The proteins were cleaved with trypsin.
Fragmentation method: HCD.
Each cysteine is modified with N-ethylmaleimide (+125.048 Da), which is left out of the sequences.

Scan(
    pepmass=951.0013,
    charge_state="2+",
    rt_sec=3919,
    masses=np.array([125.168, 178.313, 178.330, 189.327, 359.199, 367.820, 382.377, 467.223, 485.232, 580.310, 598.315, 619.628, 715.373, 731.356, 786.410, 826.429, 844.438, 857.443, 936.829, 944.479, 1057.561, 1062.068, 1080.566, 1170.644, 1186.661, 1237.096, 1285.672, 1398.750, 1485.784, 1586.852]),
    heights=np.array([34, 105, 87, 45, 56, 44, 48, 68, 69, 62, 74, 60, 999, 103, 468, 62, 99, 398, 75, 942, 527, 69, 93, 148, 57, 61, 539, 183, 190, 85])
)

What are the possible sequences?
AAATTSIDLLSAAPSTARPS
How sure: 99%

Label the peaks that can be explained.
y3+ at 359.20; b6-H2O+ at 485.23; b7-H2O+ at 598.32; y7+ at 715.37; b8+ at 731.36; y8+ at 786.41; b9-H2O+ at 826.43; b9+ at 844.44; y9+ at 857.44; y10+ at 944.48; y11+ at 1057.56; y12+ at 1170.64; y13+ at 1285.67; y14+ at 1398.75; y15+ at 1485.78; y16+ at 1586.85

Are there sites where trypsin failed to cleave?
No.